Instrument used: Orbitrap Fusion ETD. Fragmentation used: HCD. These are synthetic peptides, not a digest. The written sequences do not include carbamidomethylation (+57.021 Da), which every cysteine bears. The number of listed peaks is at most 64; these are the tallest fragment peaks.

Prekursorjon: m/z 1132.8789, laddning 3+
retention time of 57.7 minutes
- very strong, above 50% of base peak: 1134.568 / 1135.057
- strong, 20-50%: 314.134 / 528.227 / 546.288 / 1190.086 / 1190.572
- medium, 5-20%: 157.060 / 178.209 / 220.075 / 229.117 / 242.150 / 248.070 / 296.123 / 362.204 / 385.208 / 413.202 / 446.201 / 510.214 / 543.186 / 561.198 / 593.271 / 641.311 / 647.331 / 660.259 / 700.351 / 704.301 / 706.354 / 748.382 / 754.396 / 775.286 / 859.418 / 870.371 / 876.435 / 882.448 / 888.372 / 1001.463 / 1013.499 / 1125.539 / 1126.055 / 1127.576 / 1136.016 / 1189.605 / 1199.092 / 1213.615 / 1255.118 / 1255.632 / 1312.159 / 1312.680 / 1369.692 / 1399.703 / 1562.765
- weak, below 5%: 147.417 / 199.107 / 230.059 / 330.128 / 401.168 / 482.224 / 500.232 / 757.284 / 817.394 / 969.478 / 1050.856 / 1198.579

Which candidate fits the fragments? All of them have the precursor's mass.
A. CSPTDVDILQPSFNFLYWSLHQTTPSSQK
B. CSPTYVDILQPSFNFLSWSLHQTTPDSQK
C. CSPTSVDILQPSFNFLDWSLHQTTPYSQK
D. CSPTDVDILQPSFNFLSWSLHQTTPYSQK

A, CSPTDVDILQPSFNFLYWSLHQTTPSSQK.

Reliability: almost certain, 99%
Marked peaks: 199.107 internal-PT, 220.075 a2, 229.117 internal-DI, 230.059 b2-H2O, 242.150 internal-LQ, 248.070 b2, 296.123 internal-PTD-H2O, 314.134 internal-PTD, 330.128 internal-DVD, 362.204 y3, 401.168 internal-SPTD, 413.202 internal-PTDV, 446.201 internal-PSFN, 528.227 internal-PTDVD, 543.186 b5-H2O, 546.288 y5, 561.198 b5, 593.271 internal-PSFNF, 641.311 internal-PTDVDI, 647.331 y6, 660.259 b6, 700.351 y12 2+, 706.354 internal-PSFNFL, 748.382 y7, 757.284 b7-H2O, 775.286 b7, 859.418 y8-NH3, 870.371 b8-H2O, 876.435 y8, 888.372 b8, 1001.463 b9, 1013.499 y9, 1125.539 y19-H2O 2+, 1126.055 y19-NH3 2+, 1134.568 y19 2+, 1135.057 y19 2+ isotope, 1189.605 y20-H2O 2+, 1190.086 y20-NH3 2+, 1190.572 y20-NH3 2+ isotope, 1198.579 y20 2+, 1199.092 y20 2+ isotope, 1213.615 y11, 1255.118 y21 2+, 1399.703 y12, 1562.765 y13